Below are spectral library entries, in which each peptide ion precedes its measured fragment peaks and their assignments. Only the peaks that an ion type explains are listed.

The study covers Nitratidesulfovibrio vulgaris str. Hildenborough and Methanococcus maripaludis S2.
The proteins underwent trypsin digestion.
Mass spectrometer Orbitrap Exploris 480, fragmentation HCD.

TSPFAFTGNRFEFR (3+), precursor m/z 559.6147
696.349 999 y11^2
622.814 897 y10^2
744.876 783 y12^2
217.134 313 internal PF-CO
497.254 300 y12^3 13C
496.920 296 y12^3
587.297 274 y9^2
161.093 270 a2
322.189 218 y2
189.088 167 b2
245.130 150 internal PF
120.081 106 imm F
316.166 76 internal PFA
513.762 75 y8^2
175.119 67 y1
736.359 58 y12-NH3^2
1009.485 55 y8-NH3
463.238 49 y7^2
908.442 39 y7-NH3
788.392 38 y13^2
219.113 29 internal FA
191.119 27 internal FA-CO
614.303 23 y10-NH3^2
598.298 21 y4
1228.603 21 y10-NH3 13C
735.869 21 y12-H2O^2
1156.549 18 y9-NH3
1227.591 18 y10-NH3
434.725 16 y6^2
305.164 14 y2-NH3
268.132 13 b3-H2O
505.253 12 y8-NH3^2
332.162 12 internal SPF
Conf.: firm

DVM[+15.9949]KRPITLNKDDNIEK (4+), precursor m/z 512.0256
187.108 999 a2
129.102 939 y1-H2O
147.113 489 y1
496.025 482 precursor-CH4SO^4
610.998 464 y15^3
496.275 406 precursor-CH4SO^4 13C
733.337 393 y6
483.265 347 y16^4
130.086 299 y1-NH3
507.768 257 precursor-NH3^4
561.985 225 y14^3
618.313 209 y5
508.019 189 precursor-NH3^4 13C
258.145 162 y2-H2O
215.103 161 b2
276.157 158 y2
102.055 133 imm E
479.265 128 b8^2
483.518 112 y16^4 13C
861.436 108 y7
490.237 105 b4
828.923 104 b14^2
476.596 102 b12^3
975.481 102 y8
431.219 89 y7^2
700.377 89 y12^2
592.829 88 b10^2
507.522 86 precursor-H2O^4
595.309 80 y10^2
488.243 78 y8^2
552.948 74 b14^3
519.289 73 y13^3
323.669 71 b5^2
514.939 67 b13^3
820.414 61 b14-NH3^2
535.805 59 b9^2
458.502 57 y15^4
470.262 56 b8-H2O^2
Conf.: firm